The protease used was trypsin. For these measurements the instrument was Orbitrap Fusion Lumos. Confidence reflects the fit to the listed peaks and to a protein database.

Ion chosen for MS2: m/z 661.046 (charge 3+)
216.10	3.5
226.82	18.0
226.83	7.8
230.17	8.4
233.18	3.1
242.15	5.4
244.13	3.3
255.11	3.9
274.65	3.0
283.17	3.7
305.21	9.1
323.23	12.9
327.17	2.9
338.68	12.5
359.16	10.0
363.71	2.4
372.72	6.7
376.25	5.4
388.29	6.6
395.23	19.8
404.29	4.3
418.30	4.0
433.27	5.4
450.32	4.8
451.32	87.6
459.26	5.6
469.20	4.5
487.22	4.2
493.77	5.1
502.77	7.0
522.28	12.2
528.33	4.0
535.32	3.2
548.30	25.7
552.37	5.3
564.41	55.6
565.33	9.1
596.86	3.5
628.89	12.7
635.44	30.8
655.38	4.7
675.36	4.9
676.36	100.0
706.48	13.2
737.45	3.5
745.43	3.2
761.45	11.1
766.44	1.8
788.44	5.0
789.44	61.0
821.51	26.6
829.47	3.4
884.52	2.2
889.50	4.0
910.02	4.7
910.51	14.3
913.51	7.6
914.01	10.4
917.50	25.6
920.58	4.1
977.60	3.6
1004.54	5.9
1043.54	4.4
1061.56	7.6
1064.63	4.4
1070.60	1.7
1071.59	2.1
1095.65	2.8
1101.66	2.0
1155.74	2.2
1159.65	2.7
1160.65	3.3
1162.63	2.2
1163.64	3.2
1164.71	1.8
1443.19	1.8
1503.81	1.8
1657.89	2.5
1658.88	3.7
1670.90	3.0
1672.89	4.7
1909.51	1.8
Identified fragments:
- internal QS, 216.10
- internal QI, 242.15
- internal SGV, 244.13
- whole tag, 305.21
- internal SGVD, 359.16
- b1, 376.25
- b2, 433.27
- y1, 451.32
- b3, 548.30
- y2, 564.41
- y3, 635.44
- b4, 676.36
- y4, 706.48
- a5, 761.45
- b5, 789.44
- y5, 821.51
- a6, 889.50
- b6, 917.50
- y6, 920.58
- y7, 977.60
- b7, 1004.54
- b8-H2O, 1043.54
- b8, 1061.56
- y8, 1064.63
Candidate peptides:
#1 [TMTpro]-AGDQIQSGVDAAIK[TMTpro]	0.99
Mods: a TMTpro tag on the N-terminus and a TMTpro tag on K14; Molecular formula: C73[13C]14H147N19[15N]4O28; Theoretical neutral mass: 1980.1137 Da; Backbone bonds with an ion: 13 of 13; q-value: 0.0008; Precursor neutral mass: 1980.116 Da; Order not shown by the fragments: none